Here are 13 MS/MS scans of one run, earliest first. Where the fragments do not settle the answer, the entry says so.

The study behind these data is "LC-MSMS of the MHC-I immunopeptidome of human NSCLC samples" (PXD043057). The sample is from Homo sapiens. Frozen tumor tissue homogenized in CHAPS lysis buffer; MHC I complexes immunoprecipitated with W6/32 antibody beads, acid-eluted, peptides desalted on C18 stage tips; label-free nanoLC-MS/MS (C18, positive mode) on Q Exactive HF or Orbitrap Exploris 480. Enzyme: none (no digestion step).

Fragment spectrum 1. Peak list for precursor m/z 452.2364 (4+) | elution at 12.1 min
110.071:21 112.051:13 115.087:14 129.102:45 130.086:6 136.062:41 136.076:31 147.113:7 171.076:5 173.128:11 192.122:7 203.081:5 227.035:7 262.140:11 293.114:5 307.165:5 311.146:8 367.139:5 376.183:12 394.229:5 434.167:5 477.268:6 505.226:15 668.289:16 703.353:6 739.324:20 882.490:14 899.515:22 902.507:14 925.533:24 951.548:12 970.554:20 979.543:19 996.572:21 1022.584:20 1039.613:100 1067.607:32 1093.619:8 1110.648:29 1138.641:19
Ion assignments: y(1) (147.113), y(2) (262.140), y(3) (376.183), y(4) (505.226), y(5) (668.289), y(6) (739.324), b(7) (899.515), b(8) (996.572), b(9) (1067.607), b(10) (1138.641), y(1)-H2O (129.102), y(1)-NH3 (130.086), b(7)-NH3 (882.490), b(8)-NH3 (979.543), a(9) (1039.613), a(10) (1110.648), Y immonium (136.076)
First choice: ERSKRKNPAAYENDK
Certainty: secure
Next best: none found
Error: -0.8 ppm
Matched intensity: 61%
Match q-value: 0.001
Residues the ladder does not order: E1-N7

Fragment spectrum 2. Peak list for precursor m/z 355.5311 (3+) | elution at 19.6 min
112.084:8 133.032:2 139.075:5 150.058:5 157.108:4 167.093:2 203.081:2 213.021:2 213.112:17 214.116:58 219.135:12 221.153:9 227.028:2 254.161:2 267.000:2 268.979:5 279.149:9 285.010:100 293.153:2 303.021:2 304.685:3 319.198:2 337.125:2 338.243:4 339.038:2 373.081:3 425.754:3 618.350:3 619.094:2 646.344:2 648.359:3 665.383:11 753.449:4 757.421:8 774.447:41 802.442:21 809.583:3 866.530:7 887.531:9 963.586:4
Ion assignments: y(1) (150.058), b(2) (254.161), b(5)++ (304.685), b(6) (665.383), b(7) (802.442), b(6)-NH3 (648.359), a(7) (774.447)
First choice: RPPTRGHLM
Certainty: probable
Next best: none found
Error: +0.5 ppm
Matched intensity: 22%
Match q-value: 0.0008
Residues the ladder does not order: R1-P2, P3-R5

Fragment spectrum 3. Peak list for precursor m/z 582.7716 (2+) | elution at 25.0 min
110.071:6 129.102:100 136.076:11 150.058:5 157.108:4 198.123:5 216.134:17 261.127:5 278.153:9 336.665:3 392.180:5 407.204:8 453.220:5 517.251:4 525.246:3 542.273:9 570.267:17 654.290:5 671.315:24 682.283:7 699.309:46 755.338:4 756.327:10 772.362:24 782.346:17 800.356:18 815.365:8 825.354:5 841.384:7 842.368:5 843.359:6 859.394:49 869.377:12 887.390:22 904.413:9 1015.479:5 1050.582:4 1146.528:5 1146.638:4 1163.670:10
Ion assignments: y(1) (150.058), y(2) (278.153), b(3) (407.204), b(4) (570.267), b(5) (699.309), b(6) (800.356), b(7) (887.390), b(8) (1015.479), y(2)-NH3 (261.127), b(5)-NH3 (682.283), b(6)-H2O (782.346), b(7)-H2O (869.377), a(4) (542.273), a(5) (671.315), a(6) (772.362), a(7) (859.394), Y immonium (136.076)
First choice: RSYYETSKM
Certainty: secure
Next best: none found
Error: +0.5 ppm
Matched intensity: 55%
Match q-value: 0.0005
Residues the ladder does not order: R1-Y3

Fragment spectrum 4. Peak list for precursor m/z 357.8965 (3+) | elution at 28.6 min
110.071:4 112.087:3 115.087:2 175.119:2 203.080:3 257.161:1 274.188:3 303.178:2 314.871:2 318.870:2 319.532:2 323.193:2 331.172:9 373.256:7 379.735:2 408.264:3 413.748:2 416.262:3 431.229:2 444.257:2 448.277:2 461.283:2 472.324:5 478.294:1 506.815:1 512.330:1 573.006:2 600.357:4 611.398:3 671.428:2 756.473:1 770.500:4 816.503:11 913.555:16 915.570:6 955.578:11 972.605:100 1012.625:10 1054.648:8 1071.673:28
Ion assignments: y(2) (274.188), y(3) (373.256), y(4) (472.324), y(8) (915.570), b(3) (331.172), b(4) (444.257), b(5) (600.357), y(2)-NH3 (257.161), y(5)-NH3 (611.398), a(3) (303.178), a(4) (416.262), prec (1071.673), R-NH3 immonium (112.087)
First choice: RSSIRVVRV
Certainty: secure
Next best: none found
Error: +0.4 ppm
Matched intensity: 28%
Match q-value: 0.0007
Residues the ladder does not order: R8-V9

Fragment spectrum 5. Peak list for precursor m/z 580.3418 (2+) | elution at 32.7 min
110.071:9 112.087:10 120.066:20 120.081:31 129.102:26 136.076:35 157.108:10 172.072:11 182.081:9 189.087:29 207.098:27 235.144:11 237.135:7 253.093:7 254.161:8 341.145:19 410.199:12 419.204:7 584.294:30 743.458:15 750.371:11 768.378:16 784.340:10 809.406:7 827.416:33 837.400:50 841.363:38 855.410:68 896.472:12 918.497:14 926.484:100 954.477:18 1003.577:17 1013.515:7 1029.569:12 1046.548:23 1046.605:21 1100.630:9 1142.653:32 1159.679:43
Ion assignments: y(6) (743.458), y(8) (1003.577), b(2) (254.161), b(2)-NH3 (237.135), prec (1159.679), R-NH3 immonium (112.087), Y immonium (136.076)
First choice: RPYPVMRKI
Certainty: probable
Next best: none found
Error: -0.4 ppm
Matched intensity: 16%
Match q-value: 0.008
Residues the ladder does not order: P4-I9

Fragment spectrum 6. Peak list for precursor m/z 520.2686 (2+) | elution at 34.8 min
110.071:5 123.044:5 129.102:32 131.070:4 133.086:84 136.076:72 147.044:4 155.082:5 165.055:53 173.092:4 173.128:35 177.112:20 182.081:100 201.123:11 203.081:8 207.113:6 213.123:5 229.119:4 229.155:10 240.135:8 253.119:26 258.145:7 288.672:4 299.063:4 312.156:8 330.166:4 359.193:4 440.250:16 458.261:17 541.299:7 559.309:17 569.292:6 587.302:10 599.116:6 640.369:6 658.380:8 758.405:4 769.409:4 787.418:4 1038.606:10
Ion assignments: y(1) (182.081), y(2) (253.119), b(2) (201.123), b(4) (458.261), b(5) (559.309), b(6) (658.380), b(7) (787.418), b(4)-H2O (440.250), b(5)-H2O (541.299), b(6)-H2O (640.369), b(7)-H2O (769.409), a(2) (173.128), int VE (229.119), int KE-H2O (240.135), int KE (258.145), int ETV-H2O (312.156), int ETV (330.166), int KET (359.193), Y immonium (136.076)
First choice: SIKETVEAY
Certainty: secure
Next best: none found
Error: -0.7 ppm
Matched intensity: 55%
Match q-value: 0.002
Residues the ladder does not order: S1-I2, K3-E4

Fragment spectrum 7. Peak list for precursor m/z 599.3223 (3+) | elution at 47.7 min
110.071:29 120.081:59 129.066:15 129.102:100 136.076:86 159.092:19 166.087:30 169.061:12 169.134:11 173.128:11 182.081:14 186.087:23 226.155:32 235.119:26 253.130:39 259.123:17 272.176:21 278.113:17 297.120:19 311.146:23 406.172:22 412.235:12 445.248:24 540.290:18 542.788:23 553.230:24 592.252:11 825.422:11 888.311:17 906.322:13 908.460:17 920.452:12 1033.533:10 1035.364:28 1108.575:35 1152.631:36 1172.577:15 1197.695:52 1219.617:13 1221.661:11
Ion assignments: y(2) (253.130), y(7) (825.422), y(10) (1172.577), y(2)-H2O (235.119), y(8)-CH4SO (908.460), y(10)-CH4SO (1108.575), y(11)-CH4SO (1221.661), a(2) (169.134), H immonium (110.071), W immonium (159.092)
First choice: VPKWISIM[+15.9949]TERSVPH
Certainty: uncertain
Next best: none found

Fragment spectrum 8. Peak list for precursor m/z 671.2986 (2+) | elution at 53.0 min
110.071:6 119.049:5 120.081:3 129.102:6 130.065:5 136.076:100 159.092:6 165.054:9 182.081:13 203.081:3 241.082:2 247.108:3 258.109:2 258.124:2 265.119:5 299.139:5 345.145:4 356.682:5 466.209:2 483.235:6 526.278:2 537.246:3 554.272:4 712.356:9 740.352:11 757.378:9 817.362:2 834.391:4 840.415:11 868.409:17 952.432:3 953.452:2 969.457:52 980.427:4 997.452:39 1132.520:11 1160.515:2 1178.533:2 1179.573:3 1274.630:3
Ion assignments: y(1) (182.081), y(2) (345.145), y(8) (1178.533), b(3) (483.235), b(4) (554.272), b(5) (740.352), b(6) (868.409), b(7) (997.452), b(8) (1160.515), b(3)-NH3 (466.209), b(4)-NH3 (537.246), b(7)-NH3 (980.427), a(2) (299.139), a(4) (526.278), a(5) (712.356), a(6) (840.415), a(7) (969.457), a(8) (1132.520), int QE (258.109), int AW (258.124), Y immonium (136.076), W immonium (159.092)
First choice: YYRAWQEYY
Certainty: secure
Next best: none found
Error: +0.0 ppm
Matched intensity: 80%
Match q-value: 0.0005
Residues the ladder does not order: Y2-R3

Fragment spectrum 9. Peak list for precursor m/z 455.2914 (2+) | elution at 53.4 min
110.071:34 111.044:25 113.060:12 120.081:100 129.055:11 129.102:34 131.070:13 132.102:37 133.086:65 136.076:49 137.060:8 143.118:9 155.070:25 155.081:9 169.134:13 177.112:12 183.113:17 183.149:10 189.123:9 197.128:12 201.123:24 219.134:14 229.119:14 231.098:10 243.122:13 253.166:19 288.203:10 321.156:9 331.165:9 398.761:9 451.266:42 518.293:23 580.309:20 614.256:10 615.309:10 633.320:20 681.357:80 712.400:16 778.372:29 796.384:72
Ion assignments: y(1) (132.102), y(2) (219.134), y(2)-H2O (201.123), H immonium (110.071)
First choice: KRLHRSL
Certainty: uncertain
Next best: none found

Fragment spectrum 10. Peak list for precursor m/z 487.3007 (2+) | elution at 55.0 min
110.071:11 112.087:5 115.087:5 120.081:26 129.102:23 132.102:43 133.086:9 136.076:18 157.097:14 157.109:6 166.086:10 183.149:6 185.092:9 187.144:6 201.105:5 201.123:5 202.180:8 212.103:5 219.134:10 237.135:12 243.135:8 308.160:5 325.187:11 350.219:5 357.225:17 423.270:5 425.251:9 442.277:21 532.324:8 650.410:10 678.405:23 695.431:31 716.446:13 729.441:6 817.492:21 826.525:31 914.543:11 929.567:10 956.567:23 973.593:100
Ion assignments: y(1) (166.086), y(4) (532.324), y(6) (716.446), y(7) (817.492), b(4) (442.277), b(6) (695.431), b(4)-NH3 (425.251), b(6)-NH3 (678.405), prec (973.593), R-NH3 immonium (112.087), F immonium (120.081)
First choice: RTALPRIF
Certainty: secure
Next best: none found
Error: -0.0 ppm
Matched intensity: 44%
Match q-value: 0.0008
Residues the ladder does not order: A3-L4, P5-R6

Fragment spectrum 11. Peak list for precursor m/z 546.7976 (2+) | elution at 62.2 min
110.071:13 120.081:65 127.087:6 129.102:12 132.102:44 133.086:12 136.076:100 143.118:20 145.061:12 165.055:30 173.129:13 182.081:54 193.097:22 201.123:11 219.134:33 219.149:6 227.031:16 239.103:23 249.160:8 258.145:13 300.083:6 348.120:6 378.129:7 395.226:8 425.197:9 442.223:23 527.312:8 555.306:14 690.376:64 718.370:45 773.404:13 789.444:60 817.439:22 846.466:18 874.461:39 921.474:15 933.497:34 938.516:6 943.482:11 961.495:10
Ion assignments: y(1) (132.102), y(2) (219.134), y(8) (938.516), b(4) (442.223), b(5) (555.306), b(6) (718.370), b(7) (817.439), b(8) (874.461), b(9) (961.495), y(2)-H2O (201.123), y(3)-H2O (258.145), b(4)-NH3 (425.197), b(9)-H2O (943.482), a(2) (127.087), a(5) (527.312), a(6) (690.376), a(7) (789.444), a(8) (846.466), a(9) (933.497), int GS (145.061), Y immonium (136.076)
First choice: GPMRLYVGSL
Certainty: secure
Next best: none found
Error: +0.8 ppm
Matched intensity: 63%
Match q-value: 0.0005
Residues the ladder does not order: G1-P2, M3-R4

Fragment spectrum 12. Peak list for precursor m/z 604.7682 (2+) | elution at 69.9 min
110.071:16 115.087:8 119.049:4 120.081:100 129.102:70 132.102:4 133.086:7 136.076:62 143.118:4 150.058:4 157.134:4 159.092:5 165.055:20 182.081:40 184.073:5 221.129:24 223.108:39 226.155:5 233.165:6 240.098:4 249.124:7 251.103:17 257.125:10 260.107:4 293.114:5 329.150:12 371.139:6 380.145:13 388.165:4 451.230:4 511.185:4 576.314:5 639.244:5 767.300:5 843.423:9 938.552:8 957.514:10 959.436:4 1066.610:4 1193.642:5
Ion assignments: y(1) (182.081), y(2) (329.150), b(2) (251.103), b(3) (380.145), b(4) (511.185), b(5) (639.244), b(6) (767.300), a(2) (223.108), int QQ (257.125), int MQ (260.107), int YE (293.114), int MQQ (388.165), F immonium (120.081), Y immonium (136.076)
First choice: SYEMQQLFY
Certainty: secure
Next best: none found
Error: -0.1 ppm
Matched intensity: 56%
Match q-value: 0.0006
Residues the ladder does not order: S1-Y2

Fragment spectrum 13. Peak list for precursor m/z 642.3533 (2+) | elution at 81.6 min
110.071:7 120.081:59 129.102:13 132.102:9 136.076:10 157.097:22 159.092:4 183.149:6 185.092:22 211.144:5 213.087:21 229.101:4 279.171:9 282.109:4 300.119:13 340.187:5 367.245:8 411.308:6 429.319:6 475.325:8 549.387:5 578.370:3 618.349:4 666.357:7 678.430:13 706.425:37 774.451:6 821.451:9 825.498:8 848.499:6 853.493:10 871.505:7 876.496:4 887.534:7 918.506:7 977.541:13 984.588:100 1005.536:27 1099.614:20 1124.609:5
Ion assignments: y(1) (132.102), y(2) (279.171), y(5) (618.349), y(6) (774.451), y(7) (887.534), y(8) (984.588), y(9) (1099.614), b(2) (185.092), b(3) (300.119), b(6) (666.357), b(8) (876.496), b(9) (1005.536), b(3)-H2O (282.109), a(2) (157.097), a(8) (848.499), a(9) (977.541), int PL-CO (183.149), int PL (211.144), int PD (213.087), int PLE (340.187), int PLR (367.245), int PLRPLE (706.425), F immonium (120.081)
First choice: SPDPLRPLEFL
Certainty: secure
Next best: none found
Error: -0.1 ppm
Matched intensity: 77%
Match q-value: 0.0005
Residues the ladder does not order: S1-P2, P7-L8